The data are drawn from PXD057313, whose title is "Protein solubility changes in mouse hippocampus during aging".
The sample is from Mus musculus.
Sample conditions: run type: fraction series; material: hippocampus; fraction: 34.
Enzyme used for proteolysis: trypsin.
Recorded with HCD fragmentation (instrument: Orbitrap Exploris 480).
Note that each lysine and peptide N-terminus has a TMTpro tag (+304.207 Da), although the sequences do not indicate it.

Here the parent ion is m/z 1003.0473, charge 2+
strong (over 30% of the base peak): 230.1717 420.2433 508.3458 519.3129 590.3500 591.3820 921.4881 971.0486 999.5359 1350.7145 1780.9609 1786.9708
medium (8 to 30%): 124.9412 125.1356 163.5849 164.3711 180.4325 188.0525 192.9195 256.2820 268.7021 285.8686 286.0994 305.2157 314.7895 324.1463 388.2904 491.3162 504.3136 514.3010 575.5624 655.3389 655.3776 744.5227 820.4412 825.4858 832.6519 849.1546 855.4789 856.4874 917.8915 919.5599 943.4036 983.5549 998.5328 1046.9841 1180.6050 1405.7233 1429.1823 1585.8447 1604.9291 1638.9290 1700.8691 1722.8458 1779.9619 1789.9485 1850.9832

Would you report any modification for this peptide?
Yes, it carries oxidation on M12.

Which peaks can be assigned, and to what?
* 305.22 = intact tag
* 420.24 = b1+
* 491.32 = a2+
* 508.35 = y2+
* 519.31 = b2+
* 590.35 = b3+
* 591.38 = y3-CH4SO+
* 655.38 = y3+
* 820.44 = b5+
* 825.49 = y5+
* 919.56 = y7-CH4SO+
* 921.49 = b6+
* 971.05 = precursor-CH4SO++
* 983.55 = y7+
* 1180.61 = b9+
* 1350.71 = b11+
* 1585.84 = y13+

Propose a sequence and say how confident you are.
DVATETTGTGIM[Oxidation]GK
Match probability: 99%